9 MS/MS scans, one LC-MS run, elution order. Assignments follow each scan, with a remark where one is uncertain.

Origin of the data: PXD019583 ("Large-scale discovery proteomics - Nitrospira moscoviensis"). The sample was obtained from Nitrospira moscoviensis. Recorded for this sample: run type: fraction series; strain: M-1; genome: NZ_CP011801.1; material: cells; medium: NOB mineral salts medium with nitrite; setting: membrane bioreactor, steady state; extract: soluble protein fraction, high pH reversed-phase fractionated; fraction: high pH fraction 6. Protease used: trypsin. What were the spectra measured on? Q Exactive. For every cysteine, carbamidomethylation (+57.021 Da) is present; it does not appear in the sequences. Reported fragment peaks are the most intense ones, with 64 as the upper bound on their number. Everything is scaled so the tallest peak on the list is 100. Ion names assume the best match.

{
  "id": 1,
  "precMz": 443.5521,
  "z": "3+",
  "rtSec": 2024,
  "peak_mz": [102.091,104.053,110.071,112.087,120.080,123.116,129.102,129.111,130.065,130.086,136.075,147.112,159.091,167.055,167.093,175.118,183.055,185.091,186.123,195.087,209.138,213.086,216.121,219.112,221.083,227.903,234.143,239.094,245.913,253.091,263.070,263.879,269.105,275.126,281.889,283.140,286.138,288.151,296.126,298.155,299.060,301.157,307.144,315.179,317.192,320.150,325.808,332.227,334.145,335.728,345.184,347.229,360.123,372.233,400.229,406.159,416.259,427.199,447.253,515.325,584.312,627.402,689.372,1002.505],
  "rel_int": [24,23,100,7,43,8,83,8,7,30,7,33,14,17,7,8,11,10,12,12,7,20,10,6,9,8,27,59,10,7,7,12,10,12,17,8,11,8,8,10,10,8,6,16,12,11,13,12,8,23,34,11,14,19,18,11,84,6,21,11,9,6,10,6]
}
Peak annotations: 110.071 (imm H), 129.102 (y1-H2O), 120.080 (imm F), 147.112 (y1), 130.086 (y1-NH3), 234.143 (y2), 104.053 (imm M), 406.159 (b3), 347.229 (y3), 269.105 (b2), 689.372 (y6)
First choice: MHHSFDNLLSK - good
Elemental formula: C58H89N17O17S; Mass error: +0.1 ppm; Backbone bonds with an ion: 6 of 10; Taxon: Nitrospira moscoviensis

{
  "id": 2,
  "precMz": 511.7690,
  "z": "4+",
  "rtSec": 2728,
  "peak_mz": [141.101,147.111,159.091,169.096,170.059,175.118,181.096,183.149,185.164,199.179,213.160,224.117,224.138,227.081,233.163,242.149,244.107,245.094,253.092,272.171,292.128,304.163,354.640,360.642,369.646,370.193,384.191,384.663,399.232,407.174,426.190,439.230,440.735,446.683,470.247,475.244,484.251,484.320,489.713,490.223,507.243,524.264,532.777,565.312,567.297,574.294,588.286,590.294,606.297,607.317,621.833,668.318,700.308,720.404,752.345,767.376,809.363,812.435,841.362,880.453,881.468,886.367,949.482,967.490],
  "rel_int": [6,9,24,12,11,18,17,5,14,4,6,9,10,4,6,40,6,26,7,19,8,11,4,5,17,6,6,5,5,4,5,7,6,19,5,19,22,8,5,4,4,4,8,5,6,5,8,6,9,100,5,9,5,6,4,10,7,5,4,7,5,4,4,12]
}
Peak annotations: 607.317 (y5), 245.094 (internal PM(ox)), 484.251 (b10(2+)), 475.244 (b10-H2O(2+)), 175.118 (y1), 185.164 (internal VI-CO), 967.490 (b10), 169.096 (internal PA), 304.163 (y5(2+)), 767.376 (b8), 606.297 (b12(2+)), 668.318 (b7), 532.777 (b11(2+)), 880.453 (b9), 439.230 (y3), 590.294 (y5-NH3), 141.101 (internal PA-CO), 720.404 (y6), 384.191 (b8(2+)), 213.160 (internal VI), 440.735 (b9(2+)), 574.294 (y10-NH3(2+)), 949.482 (b10-H2O), 524.264 (b5)
First choice: KHGNSSGVISPM(ox)ILPAYTR - firm
Elemental formula: C89H146N26O27S; Mass error: -5.0 ppm; Backbone bonds with an ion: 11 of 18; Taxon: Nitrospira moscoviensis

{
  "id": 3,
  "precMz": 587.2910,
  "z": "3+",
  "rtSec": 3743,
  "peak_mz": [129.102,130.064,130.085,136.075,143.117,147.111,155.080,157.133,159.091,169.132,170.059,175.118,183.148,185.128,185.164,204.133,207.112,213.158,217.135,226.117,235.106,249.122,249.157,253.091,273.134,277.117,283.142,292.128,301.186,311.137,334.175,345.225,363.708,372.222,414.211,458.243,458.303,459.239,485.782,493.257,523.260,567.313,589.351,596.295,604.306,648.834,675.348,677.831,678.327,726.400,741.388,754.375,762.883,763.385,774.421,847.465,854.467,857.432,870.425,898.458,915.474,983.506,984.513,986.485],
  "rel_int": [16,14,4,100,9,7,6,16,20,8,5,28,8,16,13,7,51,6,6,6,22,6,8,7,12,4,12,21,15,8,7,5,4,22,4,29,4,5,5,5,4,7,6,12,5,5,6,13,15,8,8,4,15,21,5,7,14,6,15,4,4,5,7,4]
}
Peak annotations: 175.118 (y1), 185.128 (b2), 157.133 (a2), 854.467 (y8), 726.400 (y6), 589.351 (y5), 345.225 (y3), 493.257 (y9(2+)), 363.708 (y6(2+)), 458.303 (y4)
First choice: IAM(ox)QSDLMGAHMLGIR - fair; alternatively IAMQSDLM(ox)GAHMLGIR - speculative
Same sequence; the site is what is uncertain.
Taxon: Nitrospira moscoviensis
Looks chimeric with: LRENVEELVATMPGAK/3 at m/z 586.31, with 147.111 (y1), 372.222 (y4), 675.348 (y7), 741.388 (b6), 774.421 (y8), 870.425 (b7)

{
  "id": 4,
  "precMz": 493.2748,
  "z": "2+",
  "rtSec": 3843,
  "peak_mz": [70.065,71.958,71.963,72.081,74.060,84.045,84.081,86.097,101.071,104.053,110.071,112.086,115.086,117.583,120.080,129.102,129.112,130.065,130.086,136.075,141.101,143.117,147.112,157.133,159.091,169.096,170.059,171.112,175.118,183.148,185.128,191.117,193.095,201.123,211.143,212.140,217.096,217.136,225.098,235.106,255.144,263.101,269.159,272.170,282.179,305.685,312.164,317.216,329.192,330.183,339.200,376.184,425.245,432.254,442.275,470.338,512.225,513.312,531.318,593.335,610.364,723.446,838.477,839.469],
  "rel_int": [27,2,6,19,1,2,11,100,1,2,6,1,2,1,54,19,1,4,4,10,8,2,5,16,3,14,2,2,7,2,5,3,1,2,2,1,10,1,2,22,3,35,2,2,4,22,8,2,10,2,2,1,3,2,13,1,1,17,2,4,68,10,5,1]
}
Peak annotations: 86.097 (imm L/I), 610.364 (y6), 120.080 (imm F), 263.101 (b2), 70.065 (imm P), 305.685 (y6(2+)), 235.106 (a2), 513.312 (y5), 157.133 (internal AI-CO), 169.096 (internal PA), 442.275 (y4), 329.192 (y3), 723.446 (y7), 312.164 (y3-NH3), 141.101 (internal PA-CO), 175.118 (y1), 838.477 (y8), 185.128 (internal AI), 593.335 (y6-NH3), 282.179 (internal LPA), 425.245 (y4-NH3), 255.144 (y2-NH3), 272.170 (y2), 143.117 (internal IG-CO), 339.200 (internal PAIG), 211.143 (internal LP), 183.148 (internal LP-CO), 171.112 (internal IG), 112.086 (imm R-NH3), 129.112 (imm R), 376.184 (b3)
First choice: FDLPAIGPR - firm
Elemental formula: C46H72N12O12; Mass error: -4.3 ppm; Backbone bonds with an ion: 8 of 8; Taxon: Nitrospira moscoviensis

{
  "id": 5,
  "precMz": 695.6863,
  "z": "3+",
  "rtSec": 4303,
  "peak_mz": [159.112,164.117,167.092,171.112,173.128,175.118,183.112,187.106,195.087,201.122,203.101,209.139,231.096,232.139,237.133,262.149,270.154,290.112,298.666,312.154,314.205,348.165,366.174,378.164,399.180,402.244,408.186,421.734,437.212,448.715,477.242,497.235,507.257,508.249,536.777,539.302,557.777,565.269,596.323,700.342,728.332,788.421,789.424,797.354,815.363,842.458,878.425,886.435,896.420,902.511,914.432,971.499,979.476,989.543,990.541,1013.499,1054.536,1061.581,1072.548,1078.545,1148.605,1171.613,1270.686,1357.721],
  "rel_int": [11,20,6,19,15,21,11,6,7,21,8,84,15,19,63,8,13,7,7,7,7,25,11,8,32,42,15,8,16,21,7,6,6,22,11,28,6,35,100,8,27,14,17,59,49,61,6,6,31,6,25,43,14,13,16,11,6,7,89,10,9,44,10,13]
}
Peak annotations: 596.323 (y6), 1072.548 (y10), 209.139 (a2), 237.133 (b2), 842.458 (y8), 797.354 (b8-H2O), 815.363 (b8), 1171.613 (y11), 971.499 (y9), 402.244 (y4), 565.269 (b6), 399.180 (b8-H2O(2+)), 896.420 (b9-H2O), 539.302 (y5), 728.332 (b7), 914.432 (b9), 348.165 (b3-H2O), 508.249 (b5), 175.118 (y1), 448.715 (b9-H2O(2+)), 201.122 (internal VT), 232.139 (y2), 171.112 (internal GI), 437.212 (b4), 231.096 (internal TE), 173.128 (internal VT-CO), 408.186 (b8(2+)), 1357.721 (y13), 270.154 (y5(2+)), 183.112 (internal VT-H2O), 1013.499 (b10), 536.777 (y10(2+)), 366.174 (b3), 159.112 (internal SV-CO), 1270.686 (y12), 700.342 (a7), 203.101 (internal TE-CO), 421.734 (y8(2+)), 378.164 (internal TEF), 298.666 (y6(2+)), 195.087 (internal GH), 187.106 (internal SV), 886.435 (a9), 167.092 (internal GH-CO), 1054.536 (y10-H2O), 557.777 (b11(2+)), 507.257 (b10(2+))
First choice: HVEAAGYSVVTEFVGHGIGR - firm
Elemental formula: C93H141N27O28; Mass error: -3.3 ppm; Backbone bonds with an ion: 16 of 19; Taxon: Nitrospira moscoviensis

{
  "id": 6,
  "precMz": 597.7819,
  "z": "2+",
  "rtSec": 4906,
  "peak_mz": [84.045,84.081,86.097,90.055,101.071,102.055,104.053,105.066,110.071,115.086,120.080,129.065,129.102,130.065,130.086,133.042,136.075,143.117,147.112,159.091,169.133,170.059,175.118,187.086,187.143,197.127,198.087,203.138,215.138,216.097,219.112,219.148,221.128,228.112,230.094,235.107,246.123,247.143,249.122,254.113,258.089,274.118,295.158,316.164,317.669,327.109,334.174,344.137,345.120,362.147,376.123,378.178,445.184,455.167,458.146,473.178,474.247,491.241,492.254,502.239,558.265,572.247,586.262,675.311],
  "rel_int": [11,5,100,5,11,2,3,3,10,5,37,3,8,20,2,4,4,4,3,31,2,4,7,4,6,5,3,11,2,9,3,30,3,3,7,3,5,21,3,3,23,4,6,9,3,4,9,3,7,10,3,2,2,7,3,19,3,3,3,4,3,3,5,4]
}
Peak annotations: 86.097 (imm L/I), 120.080 (imm F), 159.091 (imm W), 219.148 (a2), 258.089 (internal PC), 247.143 (b2), 473.178 (internal PCSQ), 203.138 (y2), 101.071 (imm Q), 84.045 (imm Q-NH3), 216.097 (internal SQ), 334.174 (b3), 316.164 (b3-H2O), 230.094 (internal PC-CO), 345.120 (internal PCS), 90.055 (y1), 246.123 (internal SW-CO), 586.262 (internal PCSQI), 274.118 (internal SW), 327.109 (internal PCS-H2O), 133.042 (imm C(cam)), 502.239 (b4-H2O), 675.311 (y6), 198.087 (internal SQ-H2O), 235.107 (internal FS)
First choice: VFSWPCSQIA - firm
Elemental formula: C55H79N13O15S; Mass error: -3.9 ppm; Backbone bonds with an ion: 5 of 9; Taxon: Nitrospira moscoviensis

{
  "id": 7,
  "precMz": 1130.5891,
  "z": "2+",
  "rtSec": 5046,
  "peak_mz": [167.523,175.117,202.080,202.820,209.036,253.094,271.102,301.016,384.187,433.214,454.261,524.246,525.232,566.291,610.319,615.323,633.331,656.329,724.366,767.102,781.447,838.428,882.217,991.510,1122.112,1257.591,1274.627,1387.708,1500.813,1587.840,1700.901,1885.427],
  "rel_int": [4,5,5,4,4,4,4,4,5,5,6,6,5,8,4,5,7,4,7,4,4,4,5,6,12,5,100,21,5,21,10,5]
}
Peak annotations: 1274.627 (y13), 1587.840 (y16), 1387.708 (y14), 1700.901 (y17), 633.331 (y6), 991.510 (y10), 1257.591 (y13-NH3), 615.323 (y6-H2O), 1500.813 (y15), 433.214 (y4), 175.117 (y1), 384.187 (b4-H2O), 202.080 (b2), 271.102 (b3-H2O), 656.329 (b7-NH3)
First choice: NSSLSAISLLPGEASTVSISGNR - good
Elemental formula: C94H162N28O36; Mass error: -3.1 ppm; Backbone bonds with an ion: 10 of 22; Taxon: Nitrospira moscoviensis

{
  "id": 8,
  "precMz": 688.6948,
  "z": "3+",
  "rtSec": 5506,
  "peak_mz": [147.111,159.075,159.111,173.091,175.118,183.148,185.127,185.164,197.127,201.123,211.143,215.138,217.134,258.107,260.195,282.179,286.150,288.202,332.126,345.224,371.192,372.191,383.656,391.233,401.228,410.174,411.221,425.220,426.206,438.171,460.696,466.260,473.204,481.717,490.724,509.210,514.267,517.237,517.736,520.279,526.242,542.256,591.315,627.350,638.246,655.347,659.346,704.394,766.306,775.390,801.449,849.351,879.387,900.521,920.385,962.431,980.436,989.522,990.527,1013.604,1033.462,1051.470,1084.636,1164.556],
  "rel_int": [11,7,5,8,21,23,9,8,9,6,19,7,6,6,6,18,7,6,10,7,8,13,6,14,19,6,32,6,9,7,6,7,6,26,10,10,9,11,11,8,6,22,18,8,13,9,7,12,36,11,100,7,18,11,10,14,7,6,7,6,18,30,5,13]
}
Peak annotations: 801.449 (y7), 766.306 (b7), 411.221 (internal PLAE), 1051.470 (b10), 481.717 (b9-H2O(2+)), 183.148 (internal PL-CO), 211.143 (internal PL), 401.228 (y7(2+)), 591.315 (y5), 282.179 (internal PLA), 1033.462 (b10-H2O), 879.387 (b8), 962.431 (b9-H2O), 391.233 (y3), 1164.556 (b11), 638.246 (b6), 704.394 (y6), 900.521 (y8), 517.736 (b10-NH3(2+)), 147.111 (y1), 517.237 (b10-H2O(2+)), 332.126 (internal AEM), 490.724 (b9(2+)), 509.210 (b5), 185.127 (internal AL), 197.127 (internal VP), 655.347 (internal PLAEML), 520.279 (y4), 371.192 (internal EQI), 173.091 (internal TA), 980.436 (b9), 215.138 (internal IT), 438.171 (b4), 410.174 (a4), 258.107 (internal EQ), 526.242 (b10(2+)), 1013.604 (y9), 260.195 (y2), 383.656 (b7(2+)), 1084.636 (y10)
First choice: ANDHAEQITALVPLAEMLK - firm
Elemental formula: C90H150N24O29S; Mass error: -4.6 ppm; Backbone bonds with an ion: 15 of 18; Taxon: Nitrospira moscoviensis

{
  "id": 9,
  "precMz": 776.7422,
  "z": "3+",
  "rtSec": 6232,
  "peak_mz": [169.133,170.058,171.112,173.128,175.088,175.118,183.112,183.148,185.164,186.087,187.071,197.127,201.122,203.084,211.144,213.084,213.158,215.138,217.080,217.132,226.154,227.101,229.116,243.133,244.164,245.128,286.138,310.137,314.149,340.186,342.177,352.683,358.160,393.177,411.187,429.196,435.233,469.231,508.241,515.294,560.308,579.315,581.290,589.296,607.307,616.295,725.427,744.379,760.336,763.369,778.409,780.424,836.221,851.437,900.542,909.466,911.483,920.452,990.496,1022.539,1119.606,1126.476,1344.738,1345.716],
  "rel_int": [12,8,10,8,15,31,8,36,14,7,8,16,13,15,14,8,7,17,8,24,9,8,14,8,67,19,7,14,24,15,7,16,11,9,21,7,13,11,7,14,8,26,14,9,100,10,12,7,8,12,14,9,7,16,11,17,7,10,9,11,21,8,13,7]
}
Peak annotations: 244.164 (y2), 1119.606 (y9), 909.466 (y7), 581.290 (b6), 171.112 (b2), 226.154 (y2-H2O), 780.424 (y6), 560.308 (y9(2+))
First choice: VAPPDTPVPFSTPLEEFFLPK - good
Elemental formula: C113H166N22O31; Mass error: -1.8 ppm; Backbone bonds with an ion: 6 of 20; Taxon: Nitrospira moscoviensis